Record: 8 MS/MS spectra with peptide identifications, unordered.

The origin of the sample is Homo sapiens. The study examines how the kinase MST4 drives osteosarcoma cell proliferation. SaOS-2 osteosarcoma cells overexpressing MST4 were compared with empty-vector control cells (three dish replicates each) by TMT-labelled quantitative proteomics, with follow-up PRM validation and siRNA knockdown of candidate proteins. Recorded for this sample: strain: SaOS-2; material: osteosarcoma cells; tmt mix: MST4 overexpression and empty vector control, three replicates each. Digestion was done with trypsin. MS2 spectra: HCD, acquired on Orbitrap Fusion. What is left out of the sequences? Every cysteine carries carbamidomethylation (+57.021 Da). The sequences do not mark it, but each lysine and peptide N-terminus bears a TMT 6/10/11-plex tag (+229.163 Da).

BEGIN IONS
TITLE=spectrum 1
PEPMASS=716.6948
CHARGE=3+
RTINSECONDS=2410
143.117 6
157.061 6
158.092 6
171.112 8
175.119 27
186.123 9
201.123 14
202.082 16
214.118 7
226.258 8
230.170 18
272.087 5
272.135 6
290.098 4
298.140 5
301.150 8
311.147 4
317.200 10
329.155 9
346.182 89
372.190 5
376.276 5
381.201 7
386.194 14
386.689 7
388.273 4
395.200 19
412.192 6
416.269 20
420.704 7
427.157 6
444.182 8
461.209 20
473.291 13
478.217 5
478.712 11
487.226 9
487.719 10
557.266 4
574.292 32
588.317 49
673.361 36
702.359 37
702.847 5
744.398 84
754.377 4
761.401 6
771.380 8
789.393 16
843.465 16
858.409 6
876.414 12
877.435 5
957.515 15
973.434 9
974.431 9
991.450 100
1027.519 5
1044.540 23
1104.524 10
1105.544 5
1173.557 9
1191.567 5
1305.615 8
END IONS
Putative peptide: SVGDNSSDLSNVAVIDGNR
Conf.: confident
Mods: only the fixed ones; Molecular formula: C84[13C]4H147N26[15N]O35; Share of listed intensity explained: 82%; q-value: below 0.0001; Order not shown by the fragments: S7-D8, G17-N18
Peak assignments:
143.12,int VA-CO
158.09,y1-NH3
171.11,int VA
175.12,y1
186.12,int NV-CO
201.12,int LS
202.08,int NS
214.12,int NV
230.17,tag ion
272.09,int SSD-H2O
272.14,y2-NH3
290.10,int SSD
301.15,int SNV
317.20,b1
329.16,y3-NH3
346.18,y3
372.19,int SNVA
388.27,a2
416.27,b2
444.18,y4-NH3
461.21,y4
473.29,b3
557.27,y5-NH3
574.29,y5
588.32,b4
673.36,y6
702.36,b5
744.40,y7
761.40,a6
771.38,b6-H2O
789.39,b6
843.47,y8
858.41,b7-H2O
957.52,y9
973.43,b8-H2O
974.43,b8-NH3
991.45,b8
1027.52,y10-NH3
1044.54,y10
1173.56,b10-H2O
1191.57,b10
1305.62,b11

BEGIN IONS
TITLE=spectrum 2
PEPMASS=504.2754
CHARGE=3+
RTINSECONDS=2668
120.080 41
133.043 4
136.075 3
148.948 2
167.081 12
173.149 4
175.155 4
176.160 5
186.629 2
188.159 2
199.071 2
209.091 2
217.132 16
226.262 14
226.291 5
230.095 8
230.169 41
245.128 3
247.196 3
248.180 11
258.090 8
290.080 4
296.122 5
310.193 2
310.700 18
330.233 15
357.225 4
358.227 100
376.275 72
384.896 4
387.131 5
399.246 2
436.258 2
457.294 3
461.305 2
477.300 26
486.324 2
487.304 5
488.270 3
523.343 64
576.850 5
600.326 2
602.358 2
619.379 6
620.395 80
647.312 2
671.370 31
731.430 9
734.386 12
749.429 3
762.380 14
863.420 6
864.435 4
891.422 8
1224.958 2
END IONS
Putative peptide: QFPCEPFK
Conf.: confident
Mods: only the fixed ones; Molecular formula: C65[13C]8H109N13[15N]2O17S; Share of listed intensity explained: 78%; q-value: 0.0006; Order not shown by the fragments: F2-C4
Peak assignments:
120.08,imm. F
133.04,imm. C(cam)
217.13,int FP-CO
230.10,int PC-CO
230.17,tag ion
245.13,int FP
258.09,int PC
290.08,int CE
310.70,y3(2+)
330.23,a1
358.23,b1
376.28,y1
387.13,int PCE
477.30,a2
488.27,b2-NH3
523.34,y2
620.40,y3
731.43,y4-H2O
734.39,a4
749.43,y4
762.38,b4
863.42,a5
891.42,b5

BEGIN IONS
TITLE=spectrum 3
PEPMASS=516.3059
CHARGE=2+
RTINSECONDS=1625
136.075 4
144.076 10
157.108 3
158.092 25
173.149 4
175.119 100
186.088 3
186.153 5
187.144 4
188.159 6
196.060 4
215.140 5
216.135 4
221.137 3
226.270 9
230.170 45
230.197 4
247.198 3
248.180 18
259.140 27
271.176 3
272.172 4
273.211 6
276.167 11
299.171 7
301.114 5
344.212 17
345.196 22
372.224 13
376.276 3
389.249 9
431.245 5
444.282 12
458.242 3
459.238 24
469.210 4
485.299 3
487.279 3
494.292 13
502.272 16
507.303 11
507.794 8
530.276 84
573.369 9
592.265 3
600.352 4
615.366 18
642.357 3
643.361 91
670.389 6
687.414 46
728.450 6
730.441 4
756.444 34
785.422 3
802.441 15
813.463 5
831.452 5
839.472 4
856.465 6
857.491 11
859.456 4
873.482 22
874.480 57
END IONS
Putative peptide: DNALLTR
Conf.: confident
Mods: only the fixed ones; Molecular formula: C41[13C]4H79N12[15N]O14; Share of listed intensity explained: 70%; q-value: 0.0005; Order not shown by the fragments: none
Peak assignments:
157.11,y1-H2O
158.09,y1-NH3
175.12,y1
186.09,int NA
187.14,int LT-CO
215.14,int LT
230.17,tag ion
259.14,y2-NH3
276.17,y2
299.17,int NAL
344.21,y6(2+)
345.20,b1
372.22,y3-NH3
389.25,y3
431.25,a2
459.24,b2
507.30,precursor-H2O(2+)
507.79,precursor-NH3(2+)
530.28,b3
573.37,y5
615.37,a4
643.36,b4
670.39,y6-NH3
687.41,y6
728.45,a5
756.44,b5
839.47,b6-H2O
857.49,b6

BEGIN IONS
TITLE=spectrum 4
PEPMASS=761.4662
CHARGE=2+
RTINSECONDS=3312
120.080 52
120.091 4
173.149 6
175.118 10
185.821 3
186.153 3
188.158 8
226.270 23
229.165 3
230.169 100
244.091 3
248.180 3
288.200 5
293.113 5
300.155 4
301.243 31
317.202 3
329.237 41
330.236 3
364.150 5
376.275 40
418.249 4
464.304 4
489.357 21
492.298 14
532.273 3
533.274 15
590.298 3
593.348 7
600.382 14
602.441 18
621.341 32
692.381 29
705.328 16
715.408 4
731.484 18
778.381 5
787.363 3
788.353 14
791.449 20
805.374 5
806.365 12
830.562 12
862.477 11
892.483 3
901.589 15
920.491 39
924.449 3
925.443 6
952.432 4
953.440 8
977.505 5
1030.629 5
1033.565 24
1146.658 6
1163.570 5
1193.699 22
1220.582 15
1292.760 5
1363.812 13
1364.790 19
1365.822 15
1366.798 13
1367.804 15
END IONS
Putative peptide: VYEAVELLK
Conf.: confident
Mods: only the fixed ones; Molecular formula: C66[13C]8H122N12[15N]2O19; Share of listed intensity explained: 58%; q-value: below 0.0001; Order not shown by the fragments: none
Peak assignments:
230.17,tag ion
293.11,int YE
300.16,int EAV
301.24,a1
329.24,b1
364.15,int YEA
376.28,y1
464.30,a2
489.36,y2
492.30,b2
593.35,a3
602.44,y3
621.34,b3
692.38,b4
731.48,y4
791.45,b5
830.56,y5
901.59,y6
920.49,b6
1030.63,y7
1033.57,b7
1146.66,b8
1193.70,y8

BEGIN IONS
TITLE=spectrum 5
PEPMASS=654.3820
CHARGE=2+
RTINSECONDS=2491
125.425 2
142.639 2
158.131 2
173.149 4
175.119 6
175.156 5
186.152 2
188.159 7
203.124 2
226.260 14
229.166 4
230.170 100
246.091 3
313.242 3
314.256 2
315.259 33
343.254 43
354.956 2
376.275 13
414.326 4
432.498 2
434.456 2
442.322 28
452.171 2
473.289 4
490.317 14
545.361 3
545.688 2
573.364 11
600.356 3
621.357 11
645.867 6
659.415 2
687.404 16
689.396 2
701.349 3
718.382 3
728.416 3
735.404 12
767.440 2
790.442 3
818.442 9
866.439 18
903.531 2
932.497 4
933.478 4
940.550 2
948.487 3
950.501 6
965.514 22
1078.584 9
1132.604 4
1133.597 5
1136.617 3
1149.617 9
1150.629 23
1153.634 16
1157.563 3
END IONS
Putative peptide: IVMNMNK
Conf.: confident
Mods: only the fixed ones; Molecular formula: C51[13C]8H104N12[15N]2O14S2; Share of listed intensity explained: 68%; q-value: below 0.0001; Order not shown by the fragments: none
Peak assignments:
230.17,tag ion
246.09,int MN
315.26,a1
343.25,b1
376.28,y1
414.33,a2
442.32,b2
473.29,y2-NH3
490.32,y2
545.36,a3
573.36,b3
621.36,y3
645.87,precursor-NH3(2+)
659.42,a4
687.40,b4
718.38,y4-NH3
735.40,y4
818.44,b5
866.44,y5
932.50,b6
948.49,y6-NH3
965.51,y6

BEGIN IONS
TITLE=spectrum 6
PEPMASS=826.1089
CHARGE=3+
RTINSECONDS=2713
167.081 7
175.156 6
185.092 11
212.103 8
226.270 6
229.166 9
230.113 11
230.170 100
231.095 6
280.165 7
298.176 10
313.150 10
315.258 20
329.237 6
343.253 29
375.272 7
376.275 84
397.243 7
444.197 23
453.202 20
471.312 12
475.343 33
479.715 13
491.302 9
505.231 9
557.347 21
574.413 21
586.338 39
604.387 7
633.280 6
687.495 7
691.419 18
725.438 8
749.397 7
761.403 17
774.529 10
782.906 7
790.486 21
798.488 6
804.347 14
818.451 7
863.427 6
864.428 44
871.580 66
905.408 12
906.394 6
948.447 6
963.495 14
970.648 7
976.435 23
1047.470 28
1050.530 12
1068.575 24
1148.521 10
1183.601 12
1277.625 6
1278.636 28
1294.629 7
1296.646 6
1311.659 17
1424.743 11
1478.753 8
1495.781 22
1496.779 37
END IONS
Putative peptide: CDQGNTAATQTEVPSLVVK
Conf.: confident
Mods: only the fixed ones; Molecular formula: C99[13C]8H180N26[15N]2O36S; Share of listed intensity explained: 41%; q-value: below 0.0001; Order not shown by the fragments: C1-D2, G4-N5, T6-A7, Q10-E12
Peak assignments:
230.17,tag ion
280.17,int PSL-H2O
298.18,int PSL
376.28,y1
397.24,int VPSL
475.34,y2
505.23,b2
574.41,y3
633.28,b3
687.50,y4
774.53,y5
804.35,b5
871.58,y6
970.65,y7
976.44,b7
1047.47,b8
1148.52,b9

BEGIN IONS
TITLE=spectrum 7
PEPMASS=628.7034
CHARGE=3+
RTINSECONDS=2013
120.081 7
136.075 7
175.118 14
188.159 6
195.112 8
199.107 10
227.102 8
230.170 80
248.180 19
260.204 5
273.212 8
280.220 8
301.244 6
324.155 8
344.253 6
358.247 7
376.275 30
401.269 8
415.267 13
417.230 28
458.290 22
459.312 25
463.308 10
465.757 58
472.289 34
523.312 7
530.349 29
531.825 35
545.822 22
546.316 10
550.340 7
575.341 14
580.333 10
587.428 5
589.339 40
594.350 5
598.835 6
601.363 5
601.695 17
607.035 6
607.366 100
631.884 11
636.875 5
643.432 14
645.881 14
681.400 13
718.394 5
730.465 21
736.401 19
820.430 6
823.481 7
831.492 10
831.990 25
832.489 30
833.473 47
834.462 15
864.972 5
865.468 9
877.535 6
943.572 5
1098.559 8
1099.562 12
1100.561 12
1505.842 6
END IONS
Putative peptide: KQNNFSLAM[Oxidation]K
Conf.: confident
Mods: oxidation on M9; Molecular formula: C75[13C]12H145N18[15N]3O22S; Share of listed intensity explained: 37%; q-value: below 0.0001; Order not shown by the fragments: none
Peak assignments:
120.08,imm. F
230.17,tag ion
358.25,b2(2+)
376.28,y1
415.27,b3(2+)
459.31,y2-CH4SO
472.29,b4(2+)
523.31,y2
530.35,y3-CH4SO
545.82,b5(2+)
580.33,b6-H2O(2+)
587.43,b1
589.34,b6(2+)
594.35,y3
636.88,b7-H2O(2+)
643.43,y4-CH4SO
645.88,b7(2+)
681.40,b8(2+)
730.47,y5-CH4SO
877.54,y6-CH4SO
943.57,b4

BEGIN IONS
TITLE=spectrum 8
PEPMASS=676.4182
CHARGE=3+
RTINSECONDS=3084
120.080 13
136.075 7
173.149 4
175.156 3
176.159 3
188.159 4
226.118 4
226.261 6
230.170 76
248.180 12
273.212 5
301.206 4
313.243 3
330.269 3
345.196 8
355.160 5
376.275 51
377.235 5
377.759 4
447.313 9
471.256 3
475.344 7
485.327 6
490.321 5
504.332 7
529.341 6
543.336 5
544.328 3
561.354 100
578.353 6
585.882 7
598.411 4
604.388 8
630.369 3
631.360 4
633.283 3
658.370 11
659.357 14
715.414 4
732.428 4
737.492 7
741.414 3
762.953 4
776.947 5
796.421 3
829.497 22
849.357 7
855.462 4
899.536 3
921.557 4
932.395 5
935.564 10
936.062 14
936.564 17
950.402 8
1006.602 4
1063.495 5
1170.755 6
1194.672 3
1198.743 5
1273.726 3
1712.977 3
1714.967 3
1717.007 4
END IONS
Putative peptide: AALLRPSFIPQEVK
Conf.: confident
Mods: only the fixed ones; Molecular formula: C89[13C]8H161N21[15N]2O23; Share of listed intensity explained: 42%; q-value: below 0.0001; Order not shown by the fragments: A2-L3, P6-F8, P10-Q11
Peak assignments:
120.08,imm. F
230.17,tag ion
273.21,a1
301.21,b1
355.16,int PQE
376.28,y1
377.76,b5(2+)
475.34,y2
485.33,b3
543.34,b8(2+)
598.41,b4
604.39,y3
715.41,y10(2+)
737.49,b5-NH3
762.95,y11-H2O(2+)
776.95,b12(2+)
829.50,y5
921.56,b7-NH3
1170.76,a9
1198.74,b9
1273.73,y9